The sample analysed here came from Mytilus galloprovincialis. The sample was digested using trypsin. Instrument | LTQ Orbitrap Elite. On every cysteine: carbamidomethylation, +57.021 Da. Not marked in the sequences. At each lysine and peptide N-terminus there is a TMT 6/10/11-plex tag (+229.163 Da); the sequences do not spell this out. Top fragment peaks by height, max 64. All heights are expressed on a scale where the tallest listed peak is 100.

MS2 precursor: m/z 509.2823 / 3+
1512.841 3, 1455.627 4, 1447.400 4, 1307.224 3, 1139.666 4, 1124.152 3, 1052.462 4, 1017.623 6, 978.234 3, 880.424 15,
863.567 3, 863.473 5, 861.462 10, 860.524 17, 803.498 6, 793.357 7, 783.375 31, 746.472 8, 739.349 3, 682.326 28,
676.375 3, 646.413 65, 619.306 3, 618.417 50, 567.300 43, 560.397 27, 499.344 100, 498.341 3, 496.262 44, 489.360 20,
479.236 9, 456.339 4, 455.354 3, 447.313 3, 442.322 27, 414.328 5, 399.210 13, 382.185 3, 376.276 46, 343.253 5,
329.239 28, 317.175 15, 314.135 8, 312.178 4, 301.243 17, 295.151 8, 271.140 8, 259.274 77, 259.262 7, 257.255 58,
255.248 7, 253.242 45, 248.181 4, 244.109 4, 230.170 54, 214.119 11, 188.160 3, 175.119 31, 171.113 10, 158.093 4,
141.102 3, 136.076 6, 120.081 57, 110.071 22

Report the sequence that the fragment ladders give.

In neutral form, the 3+ precursor at m/z 509.2823 has a mass of 1524.825 Da.

The y series is read from the C-terminus and starts from water plus a proton (19.018):
y1 175.119: +156.101 = R
y2 312.178: +137.059 = H
y3 399.210: +87.032 = S
y4 496.262: +97.052 = P
y5 567.300: +71.038 = A
y6 682.326: +115.026 = D
y7 783.375: +101.049 = T
y8 880.424: +97.049 = P
Beyond the last y ion, up to the whole peptide (MH+): 645.41 = a stretch that the mass alone does not identify

b series | from N-terminus | start H+ (1.007):
b1 329.239: +328.232 = V with the terminal +229.16
b2 442.322: +113.083 = L/I
b3 499.344: +57.022 = G
b4 646.413: +147.069 = F

Spectrum assigned to VLGFPTDAPSHR (calc. 1524.825 Da). Caveat: nothing in these steps tells L from I.

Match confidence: secure, 99%
Matched peaks: 110.071 (imm(H)) | 120.081 (imm(F)) | 158.093 (y1-NH3) | 171.113 (internal LG) | 175.119 (y1) | 230.170 (whole tag) | 295.151 (y2-NH3) | 301.243 (a1) | 312.178 (y2) | 314.135 (internal PTD) | 329.239 (b1) | 382.185 (y3-NH3) | 399.210 (y3) | 414.328 (a2) | 442.322 (b2) | 479.236 (y4-NH3) | 496.262 (y4) | 499.344 (b3) | 567.300 (y5) | 618.417 (a4) | 646.413 (b4) | 682.326 (y6) | 783.375 (y7) | 880.424 (y8)